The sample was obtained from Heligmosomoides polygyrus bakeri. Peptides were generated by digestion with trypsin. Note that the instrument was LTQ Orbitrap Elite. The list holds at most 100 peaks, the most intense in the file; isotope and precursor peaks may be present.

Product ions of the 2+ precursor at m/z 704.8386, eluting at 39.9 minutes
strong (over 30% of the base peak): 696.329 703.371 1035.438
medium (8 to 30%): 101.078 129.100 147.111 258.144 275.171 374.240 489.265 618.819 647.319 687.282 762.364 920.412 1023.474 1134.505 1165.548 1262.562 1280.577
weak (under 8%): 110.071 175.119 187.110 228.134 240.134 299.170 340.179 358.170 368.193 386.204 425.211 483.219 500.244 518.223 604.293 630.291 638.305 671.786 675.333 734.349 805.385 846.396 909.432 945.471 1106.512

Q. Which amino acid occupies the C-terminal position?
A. That is lysine (K).

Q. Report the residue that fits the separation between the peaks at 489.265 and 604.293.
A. For a gap of 115.028, the match is aspartate (D), with residue mass 115.027.

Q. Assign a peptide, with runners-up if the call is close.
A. KGAENFSADDVQK
Est. probability: 0.99
Other candidates: n/a

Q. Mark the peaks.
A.
- 147.111: y1
- 275.171: y2
- 374.240: y3
- 489.265: y4
- 604.293: y5
- 675.333: y6
- 762.364: y7
- 909.432: y8
- 1023.474: y9
- 1280.577: y12
- 386.204: b4
- 500.244: b5
- 647.319: b6
- 734.349: b7
- 805.385: b8
- 920.412: b9
- 1035.438: b10
- 518.223: b10++
- 1134.505: b11
- 1262.562: b12
- 258.144: y2-NH3
- 240.134: b3-NH3
- 368.193: b4-H2O
- 483.219: b5-NH3
- 630.291: b6-NH3
- 1106.512: a11
- 696.329: precursor-NH3++
- 228.134: int VQ